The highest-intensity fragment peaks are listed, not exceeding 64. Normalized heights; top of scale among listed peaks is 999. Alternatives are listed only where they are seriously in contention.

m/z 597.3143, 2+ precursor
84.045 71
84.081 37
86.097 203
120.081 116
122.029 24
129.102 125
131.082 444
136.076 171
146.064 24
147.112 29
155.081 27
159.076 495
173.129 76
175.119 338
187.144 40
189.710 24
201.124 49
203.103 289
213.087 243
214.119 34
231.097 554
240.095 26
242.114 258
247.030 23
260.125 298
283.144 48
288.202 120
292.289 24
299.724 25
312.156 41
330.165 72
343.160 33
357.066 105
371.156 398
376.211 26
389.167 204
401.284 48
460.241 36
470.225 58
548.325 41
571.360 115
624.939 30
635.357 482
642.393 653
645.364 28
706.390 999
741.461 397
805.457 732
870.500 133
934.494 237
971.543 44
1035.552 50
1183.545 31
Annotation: immonium E-H2O (84.045) | immonium L/I (86.097) | a2 (131.082) | b2 (159.076) | y1 (175.119) | TE-CO internal (203.103) | TE-H2O internal (213.087) | TE internal (231.097) | b3-H2O (242.114) | b3 (260.125) | y2 (288.202) | TEV-H2O internal (312.156) | TEV internal (330.165) | b4-H2O (371.156) | b4 (389.167) | y3 (401.284) | b5-H2O (470.225) | y4 (548.325) | y5-CH4SO (571.360) | y5 (635.357) | y6-CH4SO (642.393) | y6 (706.390) | y7-CH4SO (741.461) | y7 (805.457) | y8-CH4SO (870.500) | y8 (934.494) | y9 (1035.552)
Best match: SATEVASM[Oxidation]ILR
P(correct): 99%
Modifications: oxidation on M8
Molecular formula: C49H88N14O18S
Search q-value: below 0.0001
From protein: Archaeal thermosome (ths5, A0A060HJE7)
Location: 512-522
Taxon: Nitrososphaera viennensis
Measured neutral mass: 1192.614 Da
Stretches of unproven order: S1-A2

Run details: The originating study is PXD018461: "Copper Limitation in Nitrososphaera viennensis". Sample: Nitrososphaera viennensis EN76. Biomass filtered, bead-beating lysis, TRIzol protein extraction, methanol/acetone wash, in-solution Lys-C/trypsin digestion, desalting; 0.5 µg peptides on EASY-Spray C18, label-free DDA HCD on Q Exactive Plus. Sample details: strain: EN76; material: cells; treatment: copper limitation (TETA chelator); time: 13 days; extract: TRIzol protein extract. The sample was digested using trypsin. Instrument = Q Exactive Plus. Fragment peaks have been charge-reduced to 1+ wherever their charge could be determined.